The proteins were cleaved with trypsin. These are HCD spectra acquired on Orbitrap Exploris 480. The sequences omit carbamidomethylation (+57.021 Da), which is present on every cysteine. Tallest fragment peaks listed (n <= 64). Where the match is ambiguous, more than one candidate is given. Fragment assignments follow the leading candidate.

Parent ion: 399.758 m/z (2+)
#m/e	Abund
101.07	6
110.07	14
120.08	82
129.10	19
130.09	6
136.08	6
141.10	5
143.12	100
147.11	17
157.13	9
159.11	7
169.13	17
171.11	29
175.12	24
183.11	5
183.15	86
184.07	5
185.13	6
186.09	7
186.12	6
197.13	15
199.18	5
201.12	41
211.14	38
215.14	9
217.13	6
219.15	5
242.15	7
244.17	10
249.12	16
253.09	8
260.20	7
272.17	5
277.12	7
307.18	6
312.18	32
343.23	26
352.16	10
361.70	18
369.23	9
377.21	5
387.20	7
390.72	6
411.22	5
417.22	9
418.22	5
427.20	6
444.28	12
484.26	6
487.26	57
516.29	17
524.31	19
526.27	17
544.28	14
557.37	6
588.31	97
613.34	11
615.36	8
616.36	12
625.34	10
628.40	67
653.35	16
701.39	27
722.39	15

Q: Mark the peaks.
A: a2 143.12, y6 628.40, b2 171.11, y3 343.23, y1-H2O 129.10, y1 147.11, y4 444.28, b3 242.15, y5 557.37, y1-NH3 130.09

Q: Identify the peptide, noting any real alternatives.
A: GIALTPVK
Confidence: confident
Probable co-eluting peptide: NDFVPVVDHR, 3+, precursor 399.87. Ions: y1 175.12, y2 312.18, y3 427.20, y4 526.27, y5 625.34, y6 722.39